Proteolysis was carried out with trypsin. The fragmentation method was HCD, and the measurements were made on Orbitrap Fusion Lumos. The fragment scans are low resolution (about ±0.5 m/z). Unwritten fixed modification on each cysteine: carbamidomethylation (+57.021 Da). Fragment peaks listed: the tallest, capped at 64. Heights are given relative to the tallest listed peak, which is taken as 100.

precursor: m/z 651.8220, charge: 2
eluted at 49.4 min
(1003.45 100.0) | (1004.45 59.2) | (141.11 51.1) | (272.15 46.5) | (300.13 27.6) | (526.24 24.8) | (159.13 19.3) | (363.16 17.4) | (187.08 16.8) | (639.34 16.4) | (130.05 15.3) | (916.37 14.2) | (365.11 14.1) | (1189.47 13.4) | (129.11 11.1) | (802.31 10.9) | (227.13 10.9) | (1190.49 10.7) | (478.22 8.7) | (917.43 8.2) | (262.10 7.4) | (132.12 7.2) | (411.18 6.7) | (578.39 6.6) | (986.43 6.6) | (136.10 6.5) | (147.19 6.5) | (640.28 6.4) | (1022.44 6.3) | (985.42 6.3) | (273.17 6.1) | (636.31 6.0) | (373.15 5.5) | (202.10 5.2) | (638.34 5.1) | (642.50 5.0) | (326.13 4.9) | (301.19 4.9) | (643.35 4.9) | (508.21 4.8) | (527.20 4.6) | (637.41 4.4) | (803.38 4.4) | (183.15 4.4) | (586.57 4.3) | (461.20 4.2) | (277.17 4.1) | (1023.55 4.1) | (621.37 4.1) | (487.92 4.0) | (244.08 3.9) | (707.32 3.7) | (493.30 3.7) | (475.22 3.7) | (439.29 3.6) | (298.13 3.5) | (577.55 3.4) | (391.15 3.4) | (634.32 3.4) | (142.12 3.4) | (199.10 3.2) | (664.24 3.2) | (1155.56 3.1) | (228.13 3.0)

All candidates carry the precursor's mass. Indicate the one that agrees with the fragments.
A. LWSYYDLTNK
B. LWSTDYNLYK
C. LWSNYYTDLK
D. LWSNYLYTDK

Which one? D, LWSNYLYTDK. Matched fragment ions of the b and y series: 6 for A, 6 for B, 8 for C and 11 for D.

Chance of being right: 0.99
Peak assignments:
- y1-H2O, 129.11
- y1-NH3, 130.05
- immonium Y, 136.10
- y1, 147.19
- immonium W, 159.13
- y2-H2O, 244.08
- y2, 262.10
- a2, 272.15
- b2, 300.13
- y3, 363.16
- y4-H2O, 508.21
- y4, 526.24
- y4 13C, 527.20
- y5-H2O, 621.37
- a5, 636.31
- y5, 639.34
- y5 13C, 640.28
- b5, 664.24
- y6, 802.31
- y6 13C, 803.38
- y7, 916.37
- y7 13C, 917.43
- y8-H2O, 985.42
- y8-NH3, 986.43
- y8, 1003.45
- y8 13C, 1004.45
- y9, 1189.47
- y9 13C, 1190.49